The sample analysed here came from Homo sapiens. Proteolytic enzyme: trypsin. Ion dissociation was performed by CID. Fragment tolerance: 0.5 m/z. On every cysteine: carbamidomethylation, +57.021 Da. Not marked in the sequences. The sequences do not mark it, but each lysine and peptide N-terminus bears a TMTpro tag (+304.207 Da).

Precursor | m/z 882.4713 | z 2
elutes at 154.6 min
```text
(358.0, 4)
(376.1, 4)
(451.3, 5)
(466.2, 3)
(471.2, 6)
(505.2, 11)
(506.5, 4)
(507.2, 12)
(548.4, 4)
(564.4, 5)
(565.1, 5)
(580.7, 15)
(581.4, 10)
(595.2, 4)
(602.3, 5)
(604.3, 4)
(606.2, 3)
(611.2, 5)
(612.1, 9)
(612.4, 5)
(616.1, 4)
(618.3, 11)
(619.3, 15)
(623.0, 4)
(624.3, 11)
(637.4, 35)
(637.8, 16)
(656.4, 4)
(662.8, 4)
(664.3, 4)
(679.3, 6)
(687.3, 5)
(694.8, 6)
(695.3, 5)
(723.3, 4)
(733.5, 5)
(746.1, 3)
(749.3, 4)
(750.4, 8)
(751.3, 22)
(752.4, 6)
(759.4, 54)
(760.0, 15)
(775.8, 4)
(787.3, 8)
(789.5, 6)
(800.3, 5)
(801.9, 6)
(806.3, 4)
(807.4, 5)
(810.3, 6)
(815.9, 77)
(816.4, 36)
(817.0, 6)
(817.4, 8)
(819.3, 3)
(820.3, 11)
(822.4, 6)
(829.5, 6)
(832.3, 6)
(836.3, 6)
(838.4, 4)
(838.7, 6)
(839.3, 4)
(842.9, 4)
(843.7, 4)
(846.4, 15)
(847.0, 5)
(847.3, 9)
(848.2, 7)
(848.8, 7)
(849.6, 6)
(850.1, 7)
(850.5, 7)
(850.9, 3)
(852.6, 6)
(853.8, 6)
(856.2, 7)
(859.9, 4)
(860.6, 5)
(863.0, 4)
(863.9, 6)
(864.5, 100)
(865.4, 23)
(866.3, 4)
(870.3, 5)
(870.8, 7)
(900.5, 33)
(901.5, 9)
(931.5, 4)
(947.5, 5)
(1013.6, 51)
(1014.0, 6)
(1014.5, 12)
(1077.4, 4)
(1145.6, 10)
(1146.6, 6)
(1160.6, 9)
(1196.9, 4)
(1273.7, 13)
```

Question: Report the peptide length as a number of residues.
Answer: The peptide has 13 residues.

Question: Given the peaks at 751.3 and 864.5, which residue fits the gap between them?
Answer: Between the peaks lies a gap of 113.2, matching leucine or isoleucine (L/I), for which the residue mass is 113.1.

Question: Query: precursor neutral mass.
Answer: From (m/z − 1.00728) × 2 we get 1762.928 Da.

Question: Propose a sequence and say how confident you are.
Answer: {"ENAPAIIFIDEID": 0.99}

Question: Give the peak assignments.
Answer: 376.1 y3; 548.4 b2; 602.3 b3-NH3; 604.3 y5; 619.3 b3; 751.3 y6; 752.4 y6 isotope; 759.4 a5; 787.3 b5; 846.4 y7-H2O; 864.5 y7; 865.4 y7 isotope; 900.5 b6; 901.5 b6 isotope; 1013.6 b7; 1145.6 y10; 1146.6 y10 isotope; 1160.6 b8; 1273.7 b9

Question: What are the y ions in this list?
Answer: y3, y5, y6, y7 and y10.

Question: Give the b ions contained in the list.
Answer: b2, b3, b5, b6, b7, b8 and b9.

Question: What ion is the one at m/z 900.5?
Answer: Identity of m/z 900.5: b6 - the first 6 residues (ENAPAI), charge 1+.